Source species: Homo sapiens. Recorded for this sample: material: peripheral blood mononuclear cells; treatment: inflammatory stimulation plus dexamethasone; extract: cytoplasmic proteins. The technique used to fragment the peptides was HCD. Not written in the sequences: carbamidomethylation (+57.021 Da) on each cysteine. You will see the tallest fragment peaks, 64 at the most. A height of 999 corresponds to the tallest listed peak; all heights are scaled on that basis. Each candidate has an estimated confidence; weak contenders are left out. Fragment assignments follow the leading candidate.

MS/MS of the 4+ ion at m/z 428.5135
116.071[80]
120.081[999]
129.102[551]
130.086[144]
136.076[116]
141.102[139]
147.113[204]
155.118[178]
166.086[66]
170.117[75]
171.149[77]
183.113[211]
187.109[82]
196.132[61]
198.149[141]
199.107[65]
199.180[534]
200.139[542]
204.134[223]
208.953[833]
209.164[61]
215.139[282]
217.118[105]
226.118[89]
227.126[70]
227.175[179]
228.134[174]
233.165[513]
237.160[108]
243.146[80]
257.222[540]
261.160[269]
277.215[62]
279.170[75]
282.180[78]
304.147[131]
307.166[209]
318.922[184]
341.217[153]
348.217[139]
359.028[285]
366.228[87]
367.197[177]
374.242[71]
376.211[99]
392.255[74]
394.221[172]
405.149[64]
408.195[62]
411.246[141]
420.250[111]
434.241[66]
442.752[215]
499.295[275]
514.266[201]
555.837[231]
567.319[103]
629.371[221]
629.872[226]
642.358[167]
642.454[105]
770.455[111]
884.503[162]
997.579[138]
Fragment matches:
imm F 120.08
y1-H2O+ 129.10
a2+ 200.14
y8++ 499.30
y9++ 555.84
y10++ iso1 629.87
y2+ 204.13
y10++ 629.37
y7++ 442.75
y1+ 147.11
y4+ 514.27
y3+ 367.20
b2+ 228.13
y5+ 642.36
y7+ 884.50
b3+ 341.22
y1-NH3+ 130.09
y8+ 997.58
imm Y 136.08
y6+ 770.46
y2-NH3+ 187.11
int(LIF) 374.24
y7-NH3++ 434.24
What it could be:
#1 NLLIFLLNKKFYGK - high
Modified residues: none
Elemental formula: C85H135N19O18
Monoisotopic mass: 1710.0232 Da
Precursor mass error: +1.0 ppm
Intensity explained: 44%
Backbone bonds with an ion: 12 of 13
Source protein: Ras GTPase-activating-like protein IQGAP1 (IQGAP1, P46940)
Protein positions: 1644-1657
Protein's organism: Homo sapiens
Order not fixed by the main ion series: N1-L2